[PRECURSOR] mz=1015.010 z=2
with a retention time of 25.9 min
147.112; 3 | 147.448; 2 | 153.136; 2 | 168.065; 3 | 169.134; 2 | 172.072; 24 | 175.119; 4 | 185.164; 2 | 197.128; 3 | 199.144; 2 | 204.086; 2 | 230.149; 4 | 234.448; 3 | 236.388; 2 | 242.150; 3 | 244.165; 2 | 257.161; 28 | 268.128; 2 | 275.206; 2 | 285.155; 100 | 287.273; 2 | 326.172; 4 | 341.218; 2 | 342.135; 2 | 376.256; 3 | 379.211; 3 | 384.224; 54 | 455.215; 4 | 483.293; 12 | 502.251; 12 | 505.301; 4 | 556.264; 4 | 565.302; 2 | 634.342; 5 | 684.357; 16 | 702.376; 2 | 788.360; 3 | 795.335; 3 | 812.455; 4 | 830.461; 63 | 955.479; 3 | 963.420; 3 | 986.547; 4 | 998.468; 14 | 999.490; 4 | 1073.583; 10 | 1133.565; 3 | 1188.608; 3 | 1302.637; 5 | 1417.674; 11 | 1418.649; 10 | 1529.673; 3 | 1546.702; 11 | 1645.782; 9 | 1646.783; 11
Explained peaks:
147.11 → y1 +K
275.21 → y2 +K
376.26 → y3 +T
505.30 → y4 +E
634.34 → y5 +E
830.46 → y7 +PV
986.55 → y9 +GV
1073.58 → y10 +S
1188.61 → y11 +D
1302.64 → y12 +N
1417.67 → y13 +D
1546.70 → y14 +E
1645.78 → y15 +V
172.07 → b2 +[+43.0058]-GA
285.16 → b3 +L
384.22 → b4 +V
483.29 → b5 +V
812.46 → y7-H2O
1529.67 → y14-NH3
257.16 → a3
169.13 → int. VP-CO
197.13 → int. VP
199.14 → int. VV
230.15 → int. TK
326.17 → int. PVE
455.22 → int. PVEE
556.26 → int. PVEET
684.36 → int. PVEETK
1646.78 → y15 13C
Peptide: [+43.0058]-GALVVEDNDSGVPVEETKK (almost certain, 99%)
Modified residues: carbamylation on the N-terminus; Backbone bonds with an ion: 15 of 18; Source protein: Pseudouridylate synthase 7 homolog (PUS7, Q96PZ0); Organism: Homo sapiens; Measured neutral mass: 2028.005 Da; Order not fixed by the main ion series: G1-A2, G11-V12, P13-V14

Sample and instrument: The analysed material came from Homo sapiens. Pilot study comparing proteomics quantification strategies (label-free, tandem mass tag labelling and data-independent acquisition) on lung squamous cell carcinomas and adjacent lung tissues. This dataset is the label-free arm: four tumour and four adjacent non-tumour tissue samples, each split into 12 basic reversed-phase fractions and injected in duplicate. Sample conditions: material: lung tissue; clinical group: lung squamous cell carcinoma tumor; method: label-free LC-MS/MS, Q Exactive, basic reversed-phase fractionation; fraction: bRPLC fraction 10. Proteolysis was carried out with trypsin. Fragmentation method: HCD.